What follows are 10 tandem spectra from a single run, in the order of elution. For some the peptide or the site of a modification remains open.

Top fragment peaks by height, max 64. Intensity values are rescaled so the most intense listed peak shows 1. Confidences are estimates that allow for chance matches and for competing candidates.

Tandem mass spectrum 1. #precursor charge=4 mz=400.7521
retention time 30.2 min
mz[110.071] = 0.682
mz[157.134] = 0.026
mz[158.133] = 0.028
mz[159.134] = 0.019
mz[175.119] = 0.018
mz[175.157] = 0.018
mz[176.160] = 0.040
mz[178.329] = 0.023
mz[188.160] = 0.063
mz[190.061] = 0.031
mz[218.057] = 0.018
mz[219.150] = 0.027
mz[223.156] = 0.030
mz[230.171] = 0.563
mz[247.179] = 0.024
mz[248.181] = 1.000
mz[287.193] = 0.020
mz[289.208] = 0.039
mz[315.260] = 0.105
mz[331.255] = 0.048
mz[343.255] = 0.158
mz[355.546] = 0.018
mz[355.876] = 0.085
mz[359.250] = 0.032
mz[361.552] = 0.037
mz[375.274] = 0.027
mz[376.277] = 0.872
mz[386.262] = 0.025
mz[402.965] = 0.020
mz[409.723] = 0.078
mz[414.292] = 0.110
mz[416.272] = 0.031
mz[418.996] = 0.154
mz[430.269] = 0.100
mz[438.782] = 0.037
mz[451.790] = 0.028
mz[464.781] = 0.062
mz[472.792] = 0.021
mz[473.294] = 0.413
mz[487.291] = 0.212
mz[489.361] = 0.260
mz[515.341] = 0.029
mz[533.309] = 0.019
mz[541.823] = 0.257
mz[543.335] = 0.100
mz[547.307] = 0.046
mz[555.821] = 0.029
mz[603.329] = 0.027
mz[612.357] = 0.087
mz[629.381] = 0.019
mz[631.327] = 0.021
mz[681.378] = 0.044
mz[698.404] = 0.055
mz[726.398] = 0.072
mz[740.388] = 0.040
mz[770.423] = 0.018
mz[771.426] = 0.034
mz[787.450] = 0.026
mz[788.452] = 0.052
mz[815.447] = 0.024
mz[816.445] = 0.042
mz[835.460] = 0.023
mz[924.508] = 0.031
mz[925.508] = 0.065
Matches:
  [+229.1629]-SK[+229.1629]PSDHIK[+229.1629] with an M+1 precursor - 0.50
  [+229.1629]-SK[+229.1629]PSDHLK[+229.1629] with an M+1 precursor - 0.50
These differ only by I and L, which have the same mass.
Assigned peaks under the best match: [(376.277, "y1 +K[+229.1629]"), (489.361, "y2 +I"), (386.262, "b3++ +[+229.1629]-SK[+229.1629]P"), (487.291, "b5++ +SD"), (555.821, "b6++ +H"), (359.250, "y1-NH3"), (547.307, "b6-NH3++"), (289.208, "a1"), (110.071, "imm. H"), (230.171, "whole tag")]

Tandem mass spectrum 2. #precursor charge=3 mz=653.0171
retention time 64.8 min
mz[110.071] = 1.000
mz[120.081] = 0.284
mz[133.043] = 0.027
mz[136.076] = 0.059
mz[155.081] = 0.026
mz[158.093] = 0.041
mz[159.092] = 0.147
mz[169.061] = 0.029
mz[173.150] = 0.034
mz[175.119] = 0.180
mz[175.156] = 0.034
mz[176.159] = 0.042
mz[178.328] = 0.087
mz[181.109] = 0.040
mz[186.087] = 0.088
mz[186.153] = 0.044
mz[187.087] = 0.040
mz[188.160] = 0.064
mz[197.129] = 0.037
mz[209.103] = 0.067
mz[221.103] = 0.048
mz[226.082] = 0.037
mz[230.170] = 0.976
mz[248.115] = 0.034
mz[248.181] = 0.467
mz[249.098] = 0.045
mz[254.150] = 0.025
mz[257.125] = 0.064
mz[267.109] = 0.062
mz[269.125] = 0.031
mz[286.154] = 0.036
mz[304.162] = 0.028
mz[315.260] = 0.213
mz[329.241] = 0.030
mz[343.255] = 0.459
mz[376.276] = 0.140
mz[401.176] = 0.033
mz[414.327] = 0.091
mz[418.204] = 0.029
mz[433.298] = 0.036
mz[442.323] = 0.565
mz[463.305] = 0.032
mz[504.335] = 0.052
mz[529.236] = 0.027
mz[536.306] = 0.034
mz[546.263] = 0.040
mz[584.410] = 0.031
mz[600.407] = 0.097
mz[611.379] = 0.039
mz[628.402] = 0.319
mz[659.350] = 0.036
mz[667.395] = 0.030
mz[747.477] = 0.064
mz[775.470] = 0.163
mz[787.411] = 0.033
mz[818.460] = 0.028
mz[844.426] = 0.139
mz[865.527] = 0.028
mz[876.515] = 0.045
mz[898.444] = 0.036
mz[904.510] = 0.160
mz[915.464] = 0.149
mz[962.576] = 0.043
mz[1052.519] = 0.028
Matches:
  [+229.1629]-LVWFEHAGQIQNER with an M+1 precursor - 0.99
Assigned peaks: [(175.119, "y1 +R"), (304.162, "y2 +E"), (418.204, "y3 +N"), (546.263, "y4 +Q"), (659.350, "y5 +I"), (787.411, "y6 +Q"), (844.426, "y7 +G"), (915.464, "y8 +A"), (1052.519, "y9 +H"), (343.255, "b1 +[+229.1629]-L"), (442.323, "b2 +V"), (628.402, "b3 +W"), (775.470, "b4 +F"), (904.510, "b5 +E"), (158.093, "y1-NH3"), (286.154, "y2-H2O"), (401.176, "y3-NH3"), (529.236, "y4-NH3"), (898.444, "y8-NH3"), (315.260, "a1"), (414.327, "a2"), (600.407, "a3"), (747.477, "a4"), (876.515, "a5"), (181.109, "HA-CO internal"), (186.087, "GQ internal"), (209.103, "HA internal"), (249.098, "EH-H2O internal"), (257.125, "AGQ internal"), (267.109, "EH internal"), (110.071, "imm. H"), (120.081, "imm. F"), (159.092, "imm. W"), (230.170, "whole tag")]

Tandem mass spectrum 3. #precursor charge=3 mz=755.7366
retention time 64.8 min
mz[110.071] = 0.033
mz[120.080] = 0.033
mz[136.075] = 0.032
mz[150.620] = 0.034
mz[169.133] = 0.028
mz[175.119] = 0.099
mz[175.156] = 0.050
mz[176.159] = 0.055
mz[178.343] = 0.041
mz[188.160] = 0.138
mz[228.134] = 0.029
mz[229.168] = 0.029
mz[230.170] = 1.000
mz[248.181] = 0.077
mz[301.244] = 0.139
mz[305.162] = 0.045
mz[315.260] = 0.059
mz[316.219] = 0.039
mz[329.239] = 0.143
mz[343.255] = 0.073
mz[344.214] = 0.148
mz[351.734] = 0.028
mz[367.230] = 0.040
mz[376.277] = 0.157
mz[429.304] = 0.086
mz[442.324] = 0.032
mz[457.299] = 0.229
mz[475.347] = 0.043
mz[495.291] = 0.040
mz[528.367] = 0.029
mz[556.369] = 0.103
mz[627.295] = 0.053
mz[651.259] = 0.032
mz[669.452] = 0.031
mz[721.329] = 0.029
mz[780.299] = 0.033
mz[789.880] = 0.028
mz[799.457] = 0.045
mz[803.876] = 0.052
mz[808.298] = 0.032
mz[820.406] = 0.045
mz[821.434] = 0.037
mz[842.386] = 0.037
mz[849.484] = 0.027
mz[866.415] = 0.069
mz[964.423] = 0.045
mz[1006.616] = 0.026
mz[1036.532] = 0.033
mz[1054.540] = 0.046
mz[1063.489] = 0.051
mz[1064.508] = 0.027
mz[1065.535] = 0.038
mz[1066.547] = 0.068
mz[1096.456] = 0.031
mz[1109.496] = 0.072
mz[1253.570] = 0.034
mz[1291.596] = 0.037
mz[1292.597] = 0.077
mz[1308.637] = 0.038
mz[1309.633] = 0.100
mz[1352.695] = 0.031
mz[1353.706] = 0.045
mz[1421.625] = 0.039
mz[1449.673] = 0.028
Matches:
  [+229.1629]-VQVQDNEGC[+57.0215]PVEALVK[+229.1629] and a sodium ion in place of a proton (+21.982 Da), position not fixed by the fragments - 0.90
Assigned peaks: [(376.277, "y1 +K[+229.1629]"), (475.347, "y2 +V"), (1006.616, "y7"), (329.239, "b1 +[+229.1629]-V"), (457.299, "b2 +Q"), (556.369, "b3 +V"), (799.457, "b5 +QD"), (301.244, "a1"), (429.304, "a2"), (528.367, "a3"), (230.170, "whole tag")]

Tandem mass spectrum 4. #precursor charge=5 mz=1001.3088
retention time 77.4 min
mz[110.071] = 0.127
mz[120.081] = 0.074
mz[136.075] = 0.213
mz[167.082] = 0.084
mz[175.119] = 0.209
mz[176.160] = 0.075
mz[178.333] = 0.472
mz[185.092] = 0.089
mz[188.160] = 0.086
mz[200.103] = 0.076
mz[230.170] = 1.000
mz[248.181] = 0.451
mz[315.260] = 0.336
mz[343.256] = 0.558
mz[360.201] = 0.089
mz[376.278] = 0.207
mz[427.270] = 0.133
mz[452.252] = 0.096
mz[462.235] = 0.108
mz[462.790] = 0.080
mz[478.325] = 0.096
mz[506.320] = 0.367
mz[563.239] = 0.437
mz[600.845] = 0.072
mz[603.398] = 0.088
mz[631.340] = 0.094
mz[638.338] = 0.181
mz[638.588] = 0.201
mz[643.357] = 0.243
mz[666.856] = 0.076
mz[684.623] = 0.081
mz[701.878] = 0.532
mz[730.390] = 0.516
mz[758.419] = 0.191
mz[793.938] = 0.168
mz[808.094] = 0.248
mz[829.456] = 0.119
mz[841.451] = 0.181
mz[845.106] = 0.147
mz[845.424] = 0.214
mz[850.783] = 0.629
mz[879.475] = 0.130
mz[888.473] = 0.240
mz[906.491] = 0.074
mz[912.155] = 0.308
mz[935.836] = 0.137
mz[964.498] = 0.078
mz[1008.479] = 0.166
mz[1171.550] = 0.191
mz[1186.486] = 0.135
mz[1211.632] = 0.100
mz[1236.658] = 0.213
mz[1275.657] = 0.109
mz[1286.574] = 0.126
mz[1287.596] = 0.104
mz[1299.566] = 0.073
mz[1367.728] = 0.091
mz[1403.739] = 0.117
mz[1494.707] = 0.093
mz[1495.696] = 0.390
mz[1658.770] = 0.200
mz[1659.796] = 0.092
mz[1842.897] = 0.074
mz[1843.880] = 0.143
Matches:
  [+229.1629]-K[+229.1629]HEAFESDLAAHQDRVEQIAAIAQELNELDYYDSPSVNAR with an M+1 precursor - 0.95
Assigned peaks: [(175.119, "y1 +R"), (360.201, "y3 +NA"), (643.357, "y6 +PSV"), (730.390, "y7 +S"), (845.424, "y8 +D"), (1008.479, "y9 +Y"), (1171.550, "y10 +Y"), (1286.574, "y11 +D"), (427.270, "b3++ +[+229.1629]-K[+229.1629]HE"), (462.790, "b4++ +A"), (600.845, "b6++ +FE"), (701.878, "b8++ +SD"), (758.419, "b9++ +L"), (793.938, "b10++ +A"), (829.456, "b11++ +A"), (1211.632, "b17++"), (808.094, "b17+++"), (1275.657, "b18++ +Q"), (850.783, "b18+++"), (888.473, "b19+++ +I"), (1367.728, "b20++ +A"), (912.155, "b20+++"), (935.836, "b21+++ +A"), (167.082, "SP-H2O internal"), (185.092, "SP internal"), (200.103, "AQ internal"), (110.071, "imm. H"), (120.081, "imm. F"), (136.075, "imm. Y"), (230.170, "whole tag")]

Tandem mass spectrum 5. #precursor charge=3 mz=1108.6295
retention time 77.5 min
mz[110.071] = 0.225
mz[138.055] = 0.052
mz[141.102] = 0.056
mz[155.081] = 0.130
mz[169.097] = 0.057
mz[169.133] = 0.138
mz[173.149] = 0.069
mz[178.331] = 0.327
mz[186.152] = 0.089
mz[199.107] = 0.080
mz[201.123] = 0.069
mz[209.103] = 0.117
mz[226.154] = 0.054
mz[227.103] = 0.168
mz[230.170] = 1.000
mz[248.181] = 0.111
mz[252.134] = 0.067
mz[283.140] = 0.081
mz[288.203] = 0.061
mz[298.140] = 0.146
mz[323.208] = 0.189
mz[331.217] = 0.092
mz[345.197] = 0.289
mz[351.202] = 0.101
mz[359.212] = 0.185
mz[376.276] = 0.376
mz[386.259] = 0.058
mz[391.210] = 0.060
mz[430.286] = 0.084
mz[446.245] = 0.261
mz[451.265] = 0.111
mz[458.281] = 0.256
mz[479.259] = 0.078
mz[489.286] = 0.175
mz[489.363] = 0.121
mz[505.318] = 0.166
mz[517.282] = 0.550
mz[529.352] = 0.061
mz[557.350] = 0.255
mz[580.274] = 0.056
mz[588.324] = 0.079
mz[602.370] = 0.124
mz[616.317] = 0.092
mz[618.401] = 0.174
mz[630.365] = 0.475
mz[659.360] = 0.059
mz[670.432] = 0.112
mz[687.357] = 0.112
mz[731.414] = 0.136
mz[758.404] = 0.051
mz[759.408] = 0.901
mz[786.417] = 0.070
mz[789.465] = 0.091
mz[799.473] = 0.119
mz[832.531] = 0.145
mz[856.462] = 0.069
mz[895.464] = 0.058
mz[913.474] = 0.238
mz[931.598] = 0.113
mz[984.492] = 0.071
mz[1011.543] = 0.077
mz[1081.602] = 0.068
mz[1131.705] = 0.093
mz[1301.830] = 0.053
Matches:
  [+229.1629]-DLVIEPDVK[+229.1629]PAFSSYSVQVGQDLK[+229.1629] with an M+2 precursor - 0.90
Assigned peaks: [(376.276, "y1 +K[+229.1629]"), (489.363, "y2 +L"), (789.465, "y5 +GQD"), (345.197, "b1 +[+229.1629]-D"), (458.281, "b2 +L"), (557.350, "b3 +V"), (670.432, "b4 +I"), (799.473, "b5 +E"), (1011.543, "b7 +PD"), (430.286, "a2"), (529.352, "a3"), (230.170, "whole tag")]

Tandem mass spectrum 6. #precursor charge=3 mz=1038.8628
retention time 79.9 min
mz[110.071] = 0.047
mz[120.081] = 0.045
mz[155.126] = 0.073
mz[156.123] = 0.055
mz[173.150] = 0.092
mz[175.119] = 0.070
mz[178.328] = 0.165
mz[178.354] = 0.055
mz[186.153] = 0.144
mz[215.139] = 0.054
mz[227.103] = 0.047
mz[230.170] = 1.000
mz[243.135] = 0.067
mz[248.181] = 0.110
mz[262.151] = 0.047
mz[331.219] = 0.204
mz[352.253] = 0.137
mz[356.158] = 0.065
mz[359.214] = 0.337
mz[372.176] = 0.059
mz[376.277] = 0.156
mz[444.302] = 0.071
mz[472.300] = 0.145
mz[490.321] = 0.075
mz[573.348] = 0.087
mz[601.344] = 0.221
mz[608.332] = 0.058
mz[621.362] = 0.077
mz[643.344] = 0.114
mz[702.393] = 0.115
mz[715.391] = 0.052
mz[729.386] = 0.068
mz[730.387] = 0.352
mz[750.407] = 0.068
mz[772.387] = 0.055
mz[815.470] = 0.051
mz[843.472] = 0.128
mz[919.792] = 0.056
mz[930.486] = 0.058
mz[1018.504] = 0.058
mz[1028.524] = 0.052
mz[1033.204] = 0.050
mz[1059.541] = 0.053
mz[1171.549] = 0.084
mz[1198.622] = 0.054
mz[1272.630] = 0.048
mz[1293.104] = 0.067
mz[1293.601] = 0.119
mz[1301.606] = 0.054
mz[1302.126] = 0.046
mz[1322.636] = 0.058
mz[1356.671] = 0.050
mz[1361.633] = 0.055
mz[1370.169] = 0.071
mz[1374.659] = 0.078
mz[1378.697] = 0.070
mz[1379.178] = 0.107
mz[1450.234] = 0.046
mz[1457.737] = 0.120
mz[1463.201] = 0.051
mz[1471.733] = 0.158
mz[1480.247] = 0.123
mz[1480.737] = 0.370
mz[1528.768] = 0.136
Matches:
  [+229.1629]-ELEEISERLEEAGGATSAQIEMNK[+229.1629] with a sodium ion in place of a proton (+21.982 Da) (unlocalised) - 0.90
Assigned peaks: [(376.277, "y1 +K[+229.1629]"), (490.321, "y2 +N"), (621.362, "y3 +M"), (772.387, "y4 +E[+21.9819]"), (1457.737, "y12"), (1528.768, "y13 +A"), (1028.524, "y17++"), (1378.697, "y23++"), (359.214, "b1 +[+229.1629]-E"), (472.300, "b2 +L"), (601.344, "b3 +E"), (730.387, "b4 +E"), (843.472, "b5 +I"), (1059.541, "b7 +SE"), (608.332, "b8++ +R"), (729.386, "b10++ +LE"), (1370.169, "b23++"), (1198.622, "b8-NH3"), (1361.633, "b23-NH3++"), (331.219, "a1"), (444.302, "a2"), (573.348, "a3"), (702.393, "a4"), (815.470, "a5"), (1033.204, "precursor-NH3+++"), (372.176, "LEE internal"), (230.170, "whole tag")]

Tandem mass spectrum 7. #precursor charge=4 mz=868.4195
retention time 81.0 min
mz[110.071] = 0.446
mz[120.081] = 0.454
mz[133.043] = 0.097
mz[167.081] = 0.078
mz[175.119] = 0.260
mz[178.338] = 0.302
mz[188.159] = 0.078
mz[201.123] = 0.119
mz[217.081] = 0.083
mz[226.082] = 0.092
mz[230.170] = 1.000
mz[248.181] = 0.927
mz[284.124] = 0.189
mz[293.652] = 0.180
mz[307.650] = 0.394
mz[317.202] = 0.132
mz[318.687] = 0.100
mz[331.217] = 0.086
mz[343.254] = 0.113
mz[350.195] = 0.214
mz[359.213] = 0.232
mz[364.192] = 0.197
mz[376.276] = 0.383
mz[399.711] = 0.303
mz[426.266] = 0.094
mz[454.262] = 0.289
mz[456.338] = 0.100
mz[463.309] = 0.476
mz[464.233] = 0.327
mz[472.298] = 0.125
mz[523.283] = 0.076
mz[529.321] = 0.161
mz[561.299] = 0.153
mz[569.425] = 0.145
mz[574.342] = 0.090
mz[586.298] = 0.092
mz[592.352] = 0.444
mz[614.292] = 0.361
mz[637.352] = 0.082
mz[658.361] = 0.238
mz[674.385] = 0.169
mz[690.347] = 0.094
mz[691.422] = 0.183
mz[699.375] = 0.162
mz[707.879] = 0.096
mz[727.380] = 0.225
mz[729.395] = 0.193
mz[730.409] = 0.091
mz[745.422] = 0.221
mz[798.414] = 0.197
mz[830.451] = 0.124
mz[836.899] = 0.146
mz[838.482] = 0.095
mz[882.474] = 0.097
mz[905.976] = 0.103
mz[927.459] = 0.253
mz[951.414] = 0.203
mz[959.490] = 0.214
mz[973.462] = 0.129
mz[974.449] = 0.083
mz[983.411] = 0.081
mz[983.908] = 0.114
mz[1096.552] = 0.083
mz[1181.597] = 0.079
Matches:
  [+229.1629]-SHC[+57.0215]IAEVENDEM[+15.9949]PADLPSLAADFVESK[+229.1629] plus a sodium ion in place of a proton (+21.982 Da), site not determined - 0.80
  [+229.1629]-SHC[+57.0215]IAEVENDEMP[+15.9949]ADLPSLAADFVESK[+229.1629] and a sodium ion in place of a proton (+21.982 Da), position not fixed by the fragments - 0.05
The fragments leave the site open.
Assigned peaks under the best match: [(376.276, "y1 +K[+229.1629]"), (463.309, "y2 +S"), (592.352, "y3 +E"), (691.422, "y4 +V"), (838.482, "y5 +F"), (707.879, "y11++"), (905.976, "y15++"), (317.202, "b1 +[+229.1629]-S"), (454.262, "b2 +H"), (614.292, "b3 +C[+57.0215]"), (307.650, "b3++"), (727.380, "b4 +I"), (364.192, "b4++"), (798.414, "b5 +A"), (399.711, "b5++"), (927.459, "b6 +E"), (464.233, "b6++"), (574.342, "y3-H2O"), (426.266, "a2"), (586.298, "a3"), (201.123, "SL internal"), (217.081, "ES internal"), (284.124, "PAD internal"), (110.071, "imm. H"), (120.081, "imm. F"), (133.043, "imm. C(cam)"), (230.170, "whole tag")]

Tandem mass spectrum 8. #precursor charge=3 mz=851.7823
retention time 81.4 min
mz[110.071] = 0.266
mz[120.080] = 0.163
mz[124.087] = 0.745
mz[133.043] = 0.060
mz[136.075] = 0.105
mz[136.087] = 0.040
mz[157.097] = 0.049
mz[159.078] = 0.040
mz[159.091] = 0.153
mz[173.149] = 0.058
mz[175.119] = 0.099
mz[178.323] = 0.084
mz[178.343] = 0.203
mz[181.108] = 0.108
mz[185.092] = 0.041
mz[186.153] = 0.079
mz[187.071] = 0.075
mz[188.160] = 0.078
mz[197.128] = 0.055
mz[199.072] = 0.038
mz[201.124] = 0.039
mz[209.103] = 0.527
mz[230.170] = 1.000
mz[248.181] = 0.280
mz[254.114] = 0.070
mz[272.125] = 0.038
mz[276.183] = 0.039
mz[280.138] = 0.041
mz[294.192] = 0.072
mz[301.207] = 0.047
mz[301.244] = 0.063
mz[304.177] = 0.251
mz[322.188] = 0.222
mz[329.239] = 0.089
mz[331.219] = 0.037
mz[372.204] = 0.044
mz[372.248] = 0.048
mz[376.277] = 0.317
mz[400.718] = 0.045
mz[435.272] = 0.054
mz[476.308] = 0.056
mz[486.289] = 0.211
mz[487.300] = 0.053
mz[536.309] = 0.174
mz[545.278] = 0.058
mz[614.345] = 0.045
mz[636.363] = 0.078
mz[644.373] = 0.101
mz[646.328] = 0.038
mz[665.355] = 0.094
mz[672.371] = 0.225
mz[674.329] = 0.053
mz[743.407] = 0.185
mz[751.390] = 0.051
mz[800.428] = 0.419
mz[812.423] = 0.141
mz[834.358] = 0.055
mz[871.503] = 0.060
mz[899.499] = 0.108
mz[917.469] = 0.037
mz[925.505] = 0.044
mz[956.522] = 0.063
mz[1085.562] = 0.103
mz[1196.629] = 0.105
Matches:
  [+229.1629]-AANWAGVGELSAPSSLFEC[+57.0215]K[+229.1629] with an M+1 precursor - 0.99
Assigned peaks: [(376.277, "y1 +K[+229.1629]"), (536.309, "y2 +C[+57.0215]"), (665.355, "y3 +E"), (812.423, "y4 +F"), (925.505, "y5 +L"), (1196.629, "y8 +PSS"), (301.207, "b1 +[+229.1629]-A"), (372.248, "b2 +A"), (486.289, "b3 +N"), (672.371, "b4 +W"), (743.407, "b5 +A"), (800.428, "b6 +G"), (899.499, "b7 +V"), (956.522, "b8 +G"), (1085.562, "b9 +E"), (644.373, "a4"), (871.503, "a7"), (254.114, "PSS-H2O internal"), (272.125, "PSS internal"), (120.080, "imm. F"), (133.043, "imm. C(cam)"), (159.091, "imm. W"), (230.170, "whole tag")]

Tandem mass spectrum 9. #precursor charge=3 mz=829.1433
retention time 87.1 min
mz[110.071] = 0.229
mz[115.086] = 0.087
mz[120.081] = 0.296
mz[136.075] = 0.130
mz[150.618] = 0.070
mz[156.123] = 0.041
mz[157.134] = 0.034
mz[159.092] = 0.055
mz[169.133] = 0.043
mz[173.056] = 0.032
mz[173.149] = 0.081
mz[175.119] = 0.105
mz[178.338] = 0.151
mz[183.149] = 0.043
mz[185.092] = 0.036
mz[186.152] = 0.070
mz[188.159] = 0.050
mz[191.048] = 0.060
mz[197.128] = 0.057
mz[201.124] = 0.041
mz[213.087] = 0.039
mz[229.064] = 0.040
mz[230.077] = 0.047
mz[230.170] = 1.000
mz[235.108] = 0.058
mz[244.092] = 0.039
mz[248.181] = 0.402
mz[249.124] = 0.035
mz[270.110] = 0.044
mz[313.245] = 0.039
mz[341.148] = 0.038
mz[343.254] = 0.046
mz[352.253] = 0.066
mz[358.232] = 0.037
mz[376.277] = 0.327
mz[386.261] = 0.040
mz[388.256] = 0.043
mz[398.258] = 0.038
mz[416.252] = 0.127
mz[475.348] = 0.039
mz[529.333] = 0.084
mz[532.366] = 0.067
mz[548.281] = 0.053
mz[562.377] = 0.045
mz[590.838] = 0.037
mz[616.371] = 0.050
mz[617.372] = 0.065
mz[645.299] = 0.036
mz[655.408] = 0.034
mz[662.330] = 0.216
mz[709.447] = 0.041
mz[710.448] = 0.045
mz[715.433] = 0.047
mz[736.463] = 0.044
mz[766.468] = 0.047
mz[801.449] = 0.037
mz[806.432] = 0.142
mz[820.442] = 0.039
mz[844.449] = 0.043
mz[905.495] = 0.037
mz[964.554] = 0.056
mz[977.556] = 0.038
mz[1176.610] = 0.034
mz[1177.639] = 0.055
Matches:
  [+229.1629]-WISVTTEEIRETVFSVK[+229.1629] with an M+3 precursor - 0.99
Assigned peaks: [(376.277, "y1 +K[+229.1629]"), (475.348, "y2 +V"), (562.377, "y3 +S"), (709.447, "y4 +F"), (977.556, "y15++"), (416.252, "b1 +[+229.1629]-W"), (529.333, "b2 +I"), (616.371, "b3 +S"), (715.433, "b4 +V"), (388.256, "a1"), (120.081, "imm. F"), (159.092, "imm. W"), (230.170, "whole tag"), (617.372, "b3 iso1"), (710.448, "y4 iso1")]

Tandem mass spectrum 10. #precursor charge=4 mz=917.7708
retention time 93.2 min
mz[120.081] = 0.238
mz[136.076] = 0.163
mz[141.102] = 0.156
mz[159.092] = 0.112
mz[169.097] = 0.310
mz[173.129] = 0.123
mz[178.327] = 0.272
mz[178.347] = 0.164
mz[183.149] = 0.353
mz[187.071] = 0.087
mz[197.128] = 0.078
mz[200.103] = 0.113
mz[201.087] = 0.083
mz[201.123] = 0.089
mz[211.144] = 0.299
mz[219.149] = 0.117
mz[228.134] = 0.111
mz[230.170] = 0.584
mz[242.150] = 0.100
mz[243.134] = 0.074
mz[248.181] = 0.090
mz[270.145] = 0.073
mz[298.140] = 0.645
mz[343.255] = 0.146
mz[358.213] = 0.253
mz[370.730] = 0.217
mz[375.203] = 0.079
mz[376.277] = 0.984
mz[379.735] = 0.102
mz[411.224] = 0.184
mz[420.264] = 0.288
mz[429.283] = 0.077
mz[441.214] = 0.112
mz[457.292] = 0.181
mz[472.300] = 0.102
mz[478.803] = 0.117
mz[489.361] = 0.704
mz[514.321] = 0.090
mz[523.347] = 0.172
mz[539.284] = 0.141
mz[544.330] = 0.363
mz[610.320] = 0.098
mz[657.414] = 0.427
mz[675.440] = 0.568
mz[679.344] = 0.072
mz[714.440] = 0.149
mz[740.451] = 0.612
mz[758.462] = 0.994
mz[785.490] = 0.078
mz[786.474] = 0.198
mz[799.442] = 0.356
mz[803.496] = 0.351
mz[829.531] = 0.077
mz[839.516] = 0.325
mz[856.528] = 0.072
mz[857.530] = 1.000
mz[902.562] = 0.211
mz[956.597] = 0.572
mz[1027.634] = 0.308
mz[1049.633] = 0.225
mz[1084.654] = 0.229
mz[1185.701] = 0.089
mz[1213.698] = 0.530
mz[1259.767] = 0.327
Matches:
  [+229.1629]-LNSLTVVAGEPAELQASIEGAQPIFVQWLK[+229.1629] with an M+1 precursor - 0.98
Assigned peaks: [(376.277, "y1 +K[+229.1629]"), (489.361, "y2 +L"), (675.440, "y3 +W"), (803.496, "y4 +Q"), (902.562, "y5 +V"), (1049.633, "y6 +F"), (1259.767, "y8 +PI"), (343.255, "b1 +[+229.1629]-L"), (457.292, "b2 +N"), (544.330, "b3 +S"), (657.414, "b4 +L"), (758.462, "b5 +T"), (857.530, "b6 +V"), (956.597, "b7 +V"), (1027.634, "b8 +A"), (1084.654, "b9 +G"), (1213.698, "b10 +E"), (785.490, "y4-H2O"), (786.474, "y4-NH3"), (740.451, "b5-H2O"), (839.516, "b6-H2O"), (829.531, "a6"), (1185.701, "a10"), (141.102, "PA-CO internal"), (169.097, "PA internal"), (173.129, "SL-CO internal"), (183.149, "PI-CO internal"), (187.071, "GE internal"), (200.103, "QA internal"), (201.087, "AE internal"), (201.123, "SL internal"), (211.144, "PI internal"), (228.134, "VQ internal"), (242.150, "LQ internal"), (243.134, "EL internal"), (298.140, "EPA internal"), (358.213, "PIF internal"), (375.203, "FVQ internal"), (411.224, "PAEL internal"), (539.284, "PAELQ internal"), (610.320, "PAELQA internal"), (120.081, "imm. F"), (159.092, "imm. W"), (230.170, "whole tag")]

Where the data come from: The sample was obtained from Homo sapiens. Sample details: material: lower extremity artery. The digesting enzyme was trypsin. MS instrument: TripleTOF 5600 | fragmentation: HCD.